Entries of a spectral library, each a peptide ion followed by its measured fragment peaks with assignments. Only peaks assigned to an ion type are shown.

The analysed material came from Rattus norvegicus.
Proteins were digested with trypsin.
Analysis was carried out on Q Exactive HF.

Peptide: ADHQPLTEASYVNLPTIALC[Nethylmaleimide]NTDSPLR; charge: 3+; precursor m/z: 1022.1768
214.118:5 [VN internal];
216.097:33 [NT internal];
228.134:5 [y4-NH3 2+];
294.181:8 [PLT-H2O internal];
312.190:7 [PLT internal];
324.129:6 [b3];
383.230:7 [PTIA internal];
385.255:9 [y3];
452.188:19 [b4];
472.287:29 [y4];
516.738:9 [b10-H2O 2+];
525.750:5 [b10 2+];
598.270:13 [b11-H2O 2+];
599.288:4 [y10-NH3 2+];
662.328:7 [b6];
688.357:4 [y6];
745.363:7 [b7-H2O];
763.383:16 [b7];
770.374:10 [b14 2+];
802.404:12 [y7];
892.412:9 [b8];
963.448:12 [b9];
1030.461:33 [y8];
1032.471:23 [b10-H2O];
1050.487:13 [b10];
1143.542:34 [y9];
1195.528:13 [b11-H2O];
1213.543:12 [b11];
1214.577:55 [y10];
1312.611:10 [b12];
1327.664:14 [y11];
1426.654:14 [b13];
1428.708:13 [y12];
1507.767:8 [y13-H2O];
1508.754:10 [y13-NH3];
1511.752:4 [a14];
1525.769:100 [y13];
1539.743:18 [b14];
1638.856:4 [y14];
1752.891:9 [y15]
Confidence in the match: 99%

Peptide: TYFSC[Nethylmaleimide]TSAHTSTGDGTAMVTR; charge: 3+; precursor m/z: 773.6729
175.119:5 [y1];
237.123:100 [a2];
265.118:24 [b2];
496.233:12 [y10-NH3 2+];
506.279:4 [y4];
577.313:5 [y5];
658.303:7 [y13-H2O 2+];
667.311:7 [y13 2+];
735.381:17 [y7];
796.868:4 [y16 2+];
907.430:8 [y9];
910.901:5 [y17 2+];
945.411:6 [y18-H2O 2+];
954.416:13 [y18 2+];
1008.478:7 [y10];
1018.941:9 [y19-H2O 2+];
1027.947:20 [y19 2+];
1095.506:18 [y11];
1196.556:21 [y12];
1333.618:9 [y13]
Confidence in the match: 99%

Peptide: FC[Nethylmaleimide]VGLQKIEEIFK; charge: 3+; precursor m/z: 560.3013
120.081:100 [Imm-F];
129.102:27 [y1-H2O];
130.086:7 [y1-NH3];
147.112:18 [y1];
276.170:7 [y2-H2O];
294.180:17 [y2];
348.136:10 [a2];
385.154:5 [C[Nethylmaleimide]VG internal];
407.267:6 [y3];
602.849:5 [y10 2+];
652.382:4 [y11 2+];
778.434:4 [y6];
906.522:5 [y7]
Confidence in the match: 99%

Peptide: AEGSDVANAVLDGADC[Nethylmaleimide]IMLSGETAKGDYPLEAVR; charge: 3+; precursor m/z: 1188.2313
257.124:11 [ANA internal];
285.154:13 [VAN internal];
345.224:20 [y3];
356.190:11 [VANA internal];
389.128:13 [EGSD internal];
460.165:31 [b5];
531.243:22 [a6];
541.224:30 [b6-H2O];
559.235:28 [b6];
612.258:14 [b7-H2O];
630.272:19 [b7];
684.405:45 [y6];
726.300:10 [b8-H2O];
727.289:26 [b8-NH3];
744.315:14 [b8];
796.897:15 [y15 2+];
798.325:31 [b9-NH3];
815.350:39 [b9];
847.465:95 [y7];
853.441:10 [y16 2+];
897.398:12 [b10-NH3];
914.413:13 [b10];
918.959:16 [y17 2+];
962.499:11 [y8];
1019.514:76 [y9];
1089.528:24 [y19 2+];
1182.554:14 [y21 2+];
1211.079:81 [y22 2+];
1218.650:23 [y11];
1268.587:57 [y23 2+];
1316.606:14 [y24-NH3 2+];
1319.691:35 [y12];
1325.121:100 [y24 2+];
1374.653:58 [y25 2+];
1448.730:13 [y13];
1467.195:33 [y27 2+];
1502.714:43 [y28 2+];
1505.755:48 [y14];
1592.791:78 [y15];
1705.877:35 [y16];
1836.930:38 [y17]
Confidence in the match: 99%

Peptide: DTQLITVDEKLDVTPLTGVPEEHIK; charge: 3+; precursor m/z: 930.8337
199.071:14 [b2-H2O];
211.144:14 [PL internal];
217.081:9 [b2];
230.114:9 [TQ internal];
242.149:17 [QL internal];
312.189:9 [TPL internal];
327.129:27 [b3-H2O];
345.139:46 [b3];
369.211:7 [PLTG internal];
397.254:11 [y3];
430.231:5 [a4];
458.222:52 [b4];
493.204:11 [PEEH internal];
526.295:10 [y4];
553.298:5 [b5-H2O];
571.307:14 [b5];
606.286:13 [PEEHI internal];
610.336:11 [y11 2+];
654.343:7 [b6-H2O];
655.335:5 [y5];
672.351:7 [b6];
677.352:5 [b12-H2O 2+];
734.382:6 [y6-H2O];
752.391:100 [y6];
851.456:8 [y7];
908.480:36 [y8];
1001.510:15 [y18-H2O 2+];
1009.528:45 [y9];
1110.588:9 [y20 2+];
1122.602:9 [y10];
1167.115:5 [y21 2+];
1219.664:66 [y11];
1320.721:17 [y12];
1371.691:13 [b12];
1419.761:6 [y13];
1534.798:10 [y14];
1553.789:5 [b14-H2O];
1571.806:8 [b14];
1647.881:7 [y15]
Confidence in the match: 99%